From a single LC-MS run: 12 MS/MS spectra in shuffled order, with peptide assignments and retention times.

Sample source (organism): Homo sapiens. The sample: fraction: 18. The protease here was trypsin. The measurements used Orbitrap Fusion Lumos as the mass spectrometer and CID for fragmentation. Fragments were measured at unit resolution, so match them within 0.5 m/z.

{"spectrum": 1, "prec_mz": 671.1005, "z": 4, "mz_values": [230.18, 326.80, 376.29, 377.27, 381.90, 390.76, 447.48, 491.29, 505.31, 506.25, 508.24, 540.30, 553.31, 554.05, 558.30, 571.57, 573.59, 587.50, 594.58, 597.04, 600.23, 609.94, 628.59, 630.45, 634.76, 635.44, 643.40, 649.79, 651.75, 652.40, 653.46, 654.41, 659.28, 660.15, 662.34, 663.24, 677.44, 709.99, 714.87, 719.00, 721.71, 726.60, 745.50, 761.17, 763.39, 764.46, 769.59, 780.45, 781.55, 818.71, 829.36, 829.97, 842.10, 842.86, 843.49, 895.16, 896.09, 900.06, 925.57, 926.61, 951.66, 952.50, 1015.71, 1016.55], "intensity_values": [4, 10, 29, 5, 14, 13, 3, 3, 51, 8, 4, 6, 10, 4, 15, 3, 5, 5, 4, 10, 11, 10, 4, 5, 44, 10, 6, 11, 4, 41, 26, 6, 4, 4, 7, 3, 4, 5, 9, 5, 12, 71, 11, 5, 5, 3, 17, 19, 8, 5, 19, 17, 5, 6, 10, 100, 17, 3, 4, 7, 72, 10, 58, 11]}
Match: [TMT6plex]-FADTRPWDPLNDMIQFEK[TMT6plex], 99%
Labelled peaks: 376.29 (y1); 505.31 (y2); 652.40 (y3); 326.80 (y3++); 780.45 (y4); 390.76 (y4++); 447.48 (y5++); 745.50 (y16+++); 609.94 (b8++); 714.87 (b10++); 829.36 (b12++); 895.16 (b13++); 951.66 (b14++); 1015.71 (b15++); 635.44 (y3-NH3); 649.79 (b9-NH3++ or b9-H2O++); 506.25 (y2 isotope); 781.55 (y4 isotope)
Recorded at 138.5 min

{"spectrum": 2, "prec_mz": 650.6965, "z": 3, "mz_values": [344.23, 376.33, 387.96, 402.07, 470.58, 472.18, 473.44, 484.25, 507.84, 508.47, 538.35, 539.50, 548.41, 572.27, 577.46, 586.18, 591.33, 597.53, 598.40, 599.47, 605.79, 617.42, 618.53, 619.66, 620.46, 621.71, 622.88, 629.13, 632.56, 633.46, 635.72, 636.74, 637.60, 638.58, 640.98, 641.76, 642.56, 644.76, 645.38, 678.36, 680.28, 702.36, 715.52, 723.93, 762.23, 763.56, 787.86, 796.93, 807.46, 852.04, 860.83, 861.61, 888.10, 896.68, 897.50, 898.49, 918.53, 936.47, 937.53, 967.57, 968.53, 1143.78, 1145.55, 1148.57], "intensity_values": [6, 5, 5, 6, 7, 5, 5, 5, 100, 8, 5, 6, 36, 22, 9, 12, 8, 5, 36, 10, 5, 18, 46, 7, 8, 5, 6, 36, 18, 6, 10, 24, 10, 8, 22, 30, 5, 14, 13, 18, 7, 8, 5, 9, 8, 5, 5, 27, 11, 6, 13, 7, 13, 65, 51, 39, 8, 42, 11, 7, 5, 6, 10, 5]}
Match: [TMT6plex]-QK[TMT6plex]SPDEESSQK[TMT6plex], 99%
Labelled peaks: 376.33 (y1); 591.33 (y3); 678.36 (y4); 807.46 (y5); 936.47 (y6); 1148.57 (y8); 618.53 (y9++); 796.93 (y10++); 715.52 (b2); 507.84 (b5++); 1143.78 (b6); 572.27 (b6++); 636.74 (b7++); 680.28 (b8++); 723.93 (b9++); 644.76 (precursor-H2O+++); 937.53 (y6 isotope)
Recorded at 23.8 min

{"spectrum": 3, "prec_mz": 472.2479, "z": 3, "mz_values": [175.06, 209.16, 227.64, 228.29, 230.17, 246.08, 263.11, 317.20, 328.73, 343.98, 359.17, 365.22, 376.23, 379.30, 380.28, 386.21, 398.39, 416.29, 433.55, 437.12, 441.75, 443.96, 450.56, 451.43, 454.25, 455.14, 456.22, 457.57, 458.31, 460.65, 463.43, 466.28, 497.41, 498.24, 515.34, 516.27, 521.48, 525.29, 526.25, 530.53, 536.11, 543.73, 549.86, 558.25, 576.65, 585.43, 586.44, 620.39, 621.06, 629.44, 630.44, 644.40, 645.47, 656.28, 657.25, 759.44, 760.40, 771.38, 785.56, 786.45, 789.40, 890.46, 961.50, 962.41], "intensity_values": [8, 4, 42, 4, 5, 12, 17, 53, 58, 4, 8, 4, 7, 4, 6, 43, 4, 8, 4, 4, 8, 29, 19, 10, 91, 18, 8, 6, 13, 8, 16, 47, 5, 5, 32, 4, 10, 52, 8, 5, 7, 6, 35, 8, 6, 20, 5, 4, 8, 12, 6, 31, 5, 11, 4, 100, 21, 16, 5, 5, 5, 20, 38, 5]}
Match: [TMT6plex]-VSVEDMAHAAR, 99%
Labelled peaks: 175.06 (y1); 246.08 (y2); 317.20 (y3); 454.25 (y4); 227.64 (y4++); 525.29 (y5); 263.11 (y5++); 656.28 (y6); 328.73 (y6++); 771.38 (y7); 386.21 (y7++); 450.56 (y8++); 543.73 (y10++); 416.29 (b2); 515.34 (b3); 644.40 (b4); 759.44 (b5); 380.28 (b5++); 890.46 (b6); 961.50 (b7); 549.86 (b8++); 585.43 (b9++); 621.06 (b10++); 441.75 (y8-H2O++); 497.41 (b3-H2O); 466.28 (precursor-H2O+++); 455.14 (y4 isotope); 516.27 (b3 isotope); 526.25 (y5 isotope); 645.47 (b4 isotope); 657.25 (y6 isotope); 760.40 (b5 isotope); 962.41 (b7 isotope)
Recorded at 49.0 min

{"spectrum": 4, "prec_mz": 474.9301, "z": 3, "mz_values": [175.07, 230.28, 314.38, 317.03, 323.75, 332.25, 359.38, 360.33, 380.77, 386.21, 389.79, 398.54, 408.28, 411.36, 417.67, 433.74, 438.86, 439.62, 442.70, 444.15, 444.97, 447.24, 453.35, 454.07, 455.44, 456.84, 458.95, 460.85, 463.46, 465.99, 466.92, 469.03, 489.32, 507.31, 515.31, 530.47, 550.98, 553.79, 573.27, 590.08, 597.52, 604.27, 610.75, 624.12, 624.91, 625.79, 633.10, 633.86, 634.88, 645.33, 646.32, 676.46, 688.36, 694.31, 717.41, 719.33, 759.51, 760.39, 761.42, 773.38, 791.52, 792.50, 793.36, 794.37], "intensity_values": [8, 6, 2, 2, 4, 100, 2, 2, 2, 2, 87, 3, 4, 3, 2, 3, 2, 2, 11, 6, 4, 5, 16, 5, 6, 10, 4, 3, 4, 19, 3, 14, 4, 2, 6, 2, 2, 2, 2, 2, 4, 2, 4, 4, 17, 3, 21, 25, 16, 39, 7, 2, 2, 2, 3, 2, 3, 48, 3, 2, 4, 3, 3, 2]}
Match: [TMT6plex]-SVNDDMK[TMT6plex]R, 99%
Labelled peaks: 175.07 (y1); 332.25 (y3++); 389.79 (y4++); 447.24 (y5++); 553.79 (y7++); 645.33 (b4); 760.39 (b5); 624.91 (b7++); 469.03 (precursor-H2O+++); 646.32 (b4 isotope); 761.42 (b5 isotope)
Recorded at 28.0 min

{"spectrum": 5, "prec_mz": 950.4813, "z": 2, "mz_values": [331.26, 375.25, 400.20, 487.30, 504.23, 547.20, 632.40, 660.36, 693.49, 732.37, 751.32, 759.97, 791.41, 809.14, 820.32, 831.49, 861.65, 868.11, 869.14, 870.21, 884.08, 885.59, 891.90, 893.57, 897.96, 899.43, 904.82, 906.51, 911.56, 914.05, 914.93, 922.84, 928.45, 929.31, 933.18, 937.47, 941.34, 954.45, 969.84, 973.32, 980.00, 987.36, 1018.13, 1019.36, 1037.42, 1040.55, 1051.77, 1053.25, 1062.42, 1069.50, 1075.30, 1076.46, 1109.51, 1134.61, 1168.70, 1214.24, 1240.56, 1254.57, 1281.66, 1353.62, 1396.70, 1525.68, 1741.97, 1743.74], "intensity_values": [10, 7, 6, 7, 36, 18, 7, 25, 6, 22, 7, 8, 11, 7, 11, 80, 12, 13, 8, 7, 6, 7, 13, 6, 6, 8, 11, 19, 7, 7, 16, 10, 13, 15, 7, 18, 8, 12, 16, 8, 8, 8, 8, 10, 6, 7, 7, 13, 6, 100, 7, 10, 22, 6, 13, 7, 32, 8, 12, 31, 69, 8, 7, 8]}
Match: [TMT6plex]-TSELMYDVLDESLR, 99%
Labelled peaks: 375.25 (y3); 504.23 (y4); 732.37 (y6); 831.49 (y7); 1109.51 (y9); 1240.56 (y10); 1353.62 (y11); 331.26 (b1); 547.20 (b3); 660.36 (b4); 791.41 (b5); 954.45 (b6); 1069.50 (b7); 1168.70 (b8); 1281.66 (b9); 1396.70 (b10); 1525.68 (b11); 487.30 (y4-NH3); 928.45 (y8-H2O); 400.20 (b2-H2O); 937.47 (b6-NH3); 632.40 (a4); 941.34 (precursor-H2O++)
Recorded at 125.2 min

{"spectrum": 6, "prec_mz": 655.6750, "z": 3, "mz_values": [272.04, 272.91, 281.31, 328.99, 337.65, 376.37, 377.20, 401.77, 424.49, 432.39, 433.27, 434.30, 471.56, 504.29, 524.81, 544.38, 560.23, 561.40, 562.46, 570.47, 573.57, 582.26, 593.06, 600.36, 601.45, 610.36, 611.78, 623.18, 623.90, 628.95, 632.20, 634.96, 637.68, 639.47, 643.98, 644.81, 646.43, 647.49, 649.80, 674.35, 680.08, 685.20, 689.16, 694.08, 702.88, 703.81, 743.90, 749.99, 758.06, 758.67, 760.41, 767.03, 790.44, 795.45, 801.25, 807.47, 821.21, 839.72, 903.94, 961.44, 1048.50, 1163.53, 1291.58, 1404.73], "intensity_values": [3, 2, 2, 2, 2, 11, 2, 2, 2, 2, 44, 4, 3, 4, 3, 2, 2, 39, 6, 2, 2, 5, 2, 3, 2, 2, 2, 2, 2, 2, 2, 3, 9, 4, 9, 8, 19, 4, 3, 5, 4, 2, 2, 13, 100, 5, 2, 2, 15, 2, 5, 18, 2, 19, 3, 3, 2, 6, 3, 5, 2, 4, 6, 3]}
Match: [TMT6plex]-LQEC[Carbamidomethyl]SNSDQLQGK[TMT6plex], 99%
Labelled peaks: 376.37 (y1); 433.27 (y2); 561.40 (y3); 281.31 (y3++); 401.77 (y5++); 600.36 (b3); 760.41 (b4); 961.44 (b6); 1048.50 (b7); 524.81 (b7++); 1163.53 (b8); 1291.58 (b9); 646.43 (b9++); 1404.73 (b10); 702.88 (b10++); 767.03 (b11++); 795.45 (b12++); 544.38 (y3-NH3); 694.08 (b10-H2O++); 758.06 (b11-H2O++); 637.68 (b9-H2O++ or b9-NH3++); 377.20 (y1 isotope); 434.30 (y2 isotope); 562.46 (y3 isotope)
Recorded at 48.6 min

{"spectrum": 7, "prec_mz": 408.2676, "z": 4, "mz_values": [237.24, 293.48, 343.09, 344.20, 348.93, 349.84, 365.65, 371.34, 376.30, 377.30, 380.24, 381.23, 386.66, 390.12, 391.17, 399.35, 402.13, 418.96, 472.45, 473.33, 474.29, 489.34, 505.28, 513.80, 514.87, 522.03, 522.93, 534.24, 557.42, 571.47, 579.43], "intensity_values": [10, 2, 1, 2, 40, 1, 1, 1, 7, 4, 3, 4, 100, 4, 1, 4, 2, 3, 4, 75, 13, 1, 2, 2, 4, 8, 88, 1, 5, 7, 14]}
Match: [TMT6plex]-TELNK[TMT6plex]LPK[TMT6plex], 98%
Labelled peaks: 376.30 (y1); 473.33 (y2); 237.24 (y2++); 472.45 (y4++); 344.20 (b4++); 522.93 (b5++); 579.43 (b6++); 474.29 (y2 isotope)
Recorded at 60.2 min

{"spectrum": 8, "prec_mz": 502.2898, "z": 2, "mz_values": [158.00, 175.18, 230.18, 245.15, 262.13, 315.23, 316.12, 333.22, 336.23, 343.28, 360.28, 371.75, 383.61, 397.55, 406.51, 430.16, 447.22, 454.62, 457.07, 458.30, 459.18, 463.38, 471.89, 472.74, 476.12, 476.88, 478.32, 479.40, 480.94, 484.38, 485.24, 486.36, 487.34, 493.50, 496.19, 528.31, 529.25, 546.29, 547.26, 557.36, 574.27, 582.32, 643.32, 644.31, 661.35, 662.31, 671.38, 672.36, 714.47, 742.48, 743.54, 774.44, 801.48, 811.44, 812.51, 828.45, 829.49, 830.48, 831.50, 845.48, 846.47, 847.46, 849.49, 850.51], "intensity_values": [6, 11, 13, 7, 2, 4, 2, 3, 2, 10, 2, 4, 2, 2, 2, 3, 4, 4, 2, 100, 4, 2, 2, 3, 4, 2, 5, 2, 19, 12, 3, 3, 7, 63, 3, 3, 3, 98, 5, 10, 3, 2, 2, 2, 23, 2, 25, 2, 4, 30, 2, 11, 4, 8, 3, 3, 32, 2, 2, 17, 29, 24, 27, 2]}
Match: [TMT6plex]-LDVNASR, 99%
Labelled peaks: 175.18 (y1); 262.13 (y2); 333.22 (y3); 447.22 (y4); 546.29 (y5); 661.35 (y6); 343.28 (b1); 458.30 (b2); 557.36 (b3); 671.38 (b4); 742.48 (b5); 829.49 (b6); 245.15 (y2-NH3); 528.31 (y5-H2O); 643.32 (y6-H2O); 811.44 (b6-H2O); 714.47 (a5); 801.48 (a6); 493.50 (precursor-H2O++); 459.18 (b2 isotope); 547.26 (y5 isotope); 662.31 (y6 isotope); 672.36 (b4 isotope); 743.54 (b5 isotope); 830.48 (b6 isotope)
Recorded at 34.5 min

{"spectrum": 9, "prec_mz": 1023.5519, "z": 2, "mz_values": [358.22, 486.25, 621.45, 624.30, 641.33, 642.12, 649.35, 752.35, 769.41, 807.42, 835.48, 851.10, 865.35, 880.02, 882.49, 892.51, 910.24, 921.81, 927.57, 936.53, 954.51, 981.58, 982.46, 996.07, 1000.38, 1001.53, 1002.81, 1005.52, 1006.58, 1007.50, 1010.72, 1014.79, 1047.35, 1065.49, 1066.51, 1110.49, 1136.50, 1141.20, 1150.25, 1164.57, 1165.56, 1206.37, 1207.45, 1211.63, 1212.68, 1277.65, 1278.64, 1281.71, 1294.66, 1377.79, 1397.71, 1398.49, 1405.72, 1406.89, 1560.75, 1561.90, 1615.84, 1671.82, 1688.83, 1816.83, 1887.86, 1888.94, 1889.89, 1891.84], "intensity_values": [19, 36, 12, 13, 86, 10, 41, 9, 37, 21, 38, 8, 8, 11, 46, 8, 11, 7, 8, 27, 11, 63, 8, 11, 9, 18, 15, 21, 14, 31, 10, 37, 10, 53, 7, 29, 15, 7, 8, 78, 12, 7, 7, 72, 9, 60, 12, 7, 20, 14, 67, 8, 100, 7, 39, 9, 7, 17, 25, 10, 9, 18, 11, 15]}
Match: [TMT6plex]-QQYWTEVLQPLQQR, 99%
Labelled peaks: 641.33 (y5); 769.41 (y6); 882.49 (y7); 981.58 (y8); 1110.49 (y9); 1211.63 (y10); 1397.71 (y11); 1560.75 (y12); 1688.83 (y13); 358.22 (b1); 486.25 (b2); 649.35 (b3); 835.48 (b4); 936.53 (b5); 1065.49 (b6); 1164.57 (b7); 1277.65 (b8); 1405.72 (b9); 1615.84 (b11); 624.30 (y5-NH3); 752.35 (y6-NH3); 865.35 (y7-NH3); 1671.82 (y13-NH3); 1047.35 (b6-H2O); 621.45 (a3); 807.42 (a4); 1014.79 (precursor-H2O++); 982.46 (y8 isotope); 1066.51 (b6 isotope); 1165.56 (b7 isotope); 1212.68 (y10 isotope); 1278.64 (b8 isotope); 1406.89 (b9 isotope); 1561.90 (y12 isotope)
Recorded at 112.7 min

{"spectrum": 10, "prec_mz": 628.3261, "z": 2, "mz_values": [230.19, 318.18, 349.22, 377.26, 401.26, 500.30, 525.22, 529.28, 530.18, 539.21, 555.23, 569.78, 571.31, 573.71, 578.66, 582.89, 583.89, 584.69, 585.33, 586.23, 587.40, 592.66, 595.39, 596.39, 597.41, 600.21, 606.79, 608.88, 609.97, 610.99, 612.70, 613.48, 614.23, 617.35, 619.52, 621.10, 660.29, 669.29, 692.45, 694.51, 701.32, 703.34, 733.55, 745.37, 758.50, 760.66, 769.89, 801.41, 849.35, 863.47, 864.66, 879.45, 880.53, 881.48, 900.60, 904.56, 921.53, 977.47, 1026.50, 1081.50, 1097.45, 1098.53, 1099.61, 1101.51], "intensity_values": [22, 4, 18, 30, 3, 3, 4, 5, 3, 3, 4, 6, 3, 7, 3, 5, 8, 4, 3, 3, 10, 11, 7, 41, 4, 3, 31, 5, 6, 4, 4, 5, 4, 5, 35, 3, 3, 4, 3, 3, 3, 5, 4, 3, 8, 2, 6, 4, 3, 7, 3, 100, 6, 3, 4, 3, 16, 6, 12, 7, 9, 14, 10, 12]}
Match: [TMT6plex]-FPLNGYC[Carbamidomethyl]R, 99%
Labelled peaks: 555.23 (y4); 669.29 (y5); 879.45 (y7); 377.26 (b1); 587.40 (b3); 758.50 (b5); 921.53 (b6); 1081.50 (b7); 318.18 (y2-NH3); 904.56 (b6-NH3); 349.22 (a1); 619.52 (precursor-H2O++); 880.53 (y7 isotope)
Recorded at 70.0 min

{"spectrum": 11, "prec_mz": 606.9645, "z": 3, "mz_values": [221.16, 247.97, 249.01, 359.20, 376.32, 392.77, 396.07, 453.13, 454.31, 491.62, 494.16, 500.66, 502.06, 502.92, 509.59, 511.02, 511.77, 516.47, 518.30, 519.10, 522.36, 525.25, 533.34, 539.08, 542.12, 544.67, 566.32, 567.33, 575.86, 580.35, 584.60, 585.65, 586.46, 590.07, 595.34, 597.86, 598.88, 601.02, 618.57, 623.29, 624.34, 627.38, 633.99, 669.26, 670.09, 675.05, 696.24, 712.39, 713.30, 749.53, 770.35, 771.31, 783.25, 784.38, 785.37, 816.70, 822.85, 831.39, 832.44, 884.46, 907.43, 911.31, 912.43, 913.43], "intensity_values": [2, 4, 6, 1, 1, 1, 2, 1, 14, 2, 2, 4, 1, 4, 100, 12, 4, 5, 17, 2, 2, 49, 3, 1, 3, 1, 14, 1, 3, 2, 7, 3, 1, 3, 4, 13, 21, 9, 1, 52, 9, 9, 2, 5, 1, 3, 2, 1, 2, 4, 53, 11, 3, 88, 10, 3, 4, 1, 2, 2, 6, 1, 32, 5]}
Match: [TMT6plex]-EYFDQHFGPFFR, 99%
Labelled peaks: 566.32 (y4); 623.29 (y5); 770.35 (y6); 907.43 (y7); 454.31 (y7++); 518.30 (y8++); 575.86 (y9++); 522.36 (b2); 669.26 (b3); 784.38 (b4); 912.43 (b5); 525.25 (b6++); 598.88 (b7++); 627.38 (b8++); 749.53 (b10++); 822.85 (b11++); 601.02 (precursor-H2O+++); 567.33 (y4 isotope); 624.34 (y5 isotope); 670.09 (b3 isotope); 771.31 (y6 isotope); 785.37 (b4 isotope); 913.43 (b5 isotope)
Recorded at 105.3 min

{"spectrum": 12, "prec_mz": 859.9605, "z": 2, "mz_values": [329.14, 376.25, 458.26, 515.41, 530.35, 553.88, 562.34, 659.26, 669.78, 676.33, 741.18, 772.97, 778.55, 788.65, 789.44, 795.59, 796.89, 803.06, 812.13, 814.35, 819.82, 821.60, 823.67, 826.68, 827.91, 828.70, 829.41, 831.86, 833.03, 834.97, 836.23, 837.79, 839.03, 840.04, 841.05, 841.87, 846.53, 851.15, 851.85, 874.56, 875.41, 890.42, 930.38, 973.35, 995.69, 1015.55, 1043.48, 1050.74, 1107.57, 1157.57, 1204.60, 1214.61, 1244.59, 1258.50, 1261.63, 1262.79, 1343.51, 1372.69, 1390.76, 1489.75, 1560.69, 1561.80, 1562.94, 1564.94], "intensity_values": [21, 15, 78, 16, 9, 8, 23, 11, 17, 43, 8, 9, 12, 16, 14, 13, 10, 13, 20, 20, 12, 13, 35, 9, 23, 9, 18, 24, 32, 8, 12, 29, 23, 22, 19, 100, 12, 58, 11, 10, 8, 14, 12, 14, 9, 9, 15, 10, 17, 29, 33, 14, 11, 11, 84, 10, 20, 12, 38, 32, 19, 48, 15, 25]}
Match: [TMT6plex]-VEGPGC[Carbamidomethyl]TLNGEK[TMT6plex], 99%
Labelled peaks: 376.25 (y1); 562.34 (y3); 676.33 (y4); 789.44 (y5); 890.42 (y6); 1107.57 (y8); 1204.60 (y9); 1261.63 (y10); 1390.76 (y11); 329.14 (b1); 458.26 (b2); 515.41 (b3); 829.41 (b6); 930.38 (b7); 1043.48 (b8); 1157.57 (b9); 1214.61 (b10); 1343.51 (b11); 1244.59 (y10-NH3); 1372.69 (y11-H2O); 1015.55 (a8); 851.15 (precursor-H2O++); 1262.79 (y10 isotope)
Recorded at 51.7 min